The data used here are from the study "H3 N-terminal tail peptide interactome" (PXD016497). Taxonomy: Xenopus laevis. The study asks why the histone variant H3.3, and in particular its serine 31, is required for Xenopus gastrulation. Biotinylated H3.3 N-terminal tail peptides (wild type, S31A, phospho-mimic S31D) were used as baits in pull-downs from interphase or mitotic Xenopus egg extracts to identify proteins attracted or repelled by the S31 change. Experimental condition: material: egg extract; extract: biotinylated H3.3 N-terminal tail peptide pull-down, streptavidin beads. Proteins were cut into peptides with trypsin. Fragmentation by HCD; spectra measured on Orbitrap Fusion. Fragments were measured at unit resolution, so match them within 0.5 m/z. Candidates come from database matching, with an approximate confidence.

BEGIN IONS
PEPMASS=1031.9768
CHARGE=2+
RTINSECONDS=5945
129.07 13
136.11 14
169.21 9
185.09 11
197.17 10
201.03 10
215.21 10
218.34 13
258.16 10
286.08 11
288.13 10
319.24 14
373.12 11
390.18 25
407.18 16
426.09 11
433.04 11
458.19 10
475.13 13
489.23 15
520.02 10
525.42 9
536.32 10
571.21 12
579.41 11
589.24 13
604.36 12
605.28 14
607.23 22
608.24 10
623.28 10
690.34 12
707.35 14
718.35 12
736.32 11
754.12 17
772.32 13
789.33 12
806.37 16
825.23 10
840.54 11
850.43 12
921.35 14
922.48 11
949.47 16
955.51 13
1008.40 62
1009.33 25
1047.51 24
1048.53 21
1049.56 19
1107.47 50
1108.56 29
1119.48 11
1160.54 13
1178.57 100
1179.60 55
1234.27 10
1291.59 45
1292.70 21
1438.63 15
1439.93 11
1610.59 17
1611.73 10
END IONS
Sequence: MSSFGDFIAVSDVCDVATAK, probability 99%
Explained intensity: 60% | Bond coverage: 13 of 19 | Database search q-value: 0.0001 | Neutral mass: 2061.939 Da
Interpreted peaks: 1178.57 = y12+, 1008.40 = y10+, 1179.60 = y12+ M+1, 1107.47 = y11+, 1291.59 = y13+, 1108.56 = y11+ M+1, 1009.33 = y10+ M+1, 390.18 = y4+, 607.23 = b6-H2O+, 1292.70 = y13+ M+1, 1610.59 = y16+, 806.37 = y8+, 1438.63 = y14+, 489.23 = y5+, 319.24 = y3+, 707.35 = y7+, 921.35 = y9+, 1160.54 = y12-H2O+, 129.07 = y1-H2O+, 772.32 = b7+, 690.34 = y7-NH3+, 604.36 = y6+, 789.33 = y8-NH3+, 373.12 = y4-NH3+, 608.24 = b6-H2O+ M+1, 1611.73 = y16+ M+1, 201.03 = b2-H2O+ or y2-NH3+, 288.13 = b3-H2O+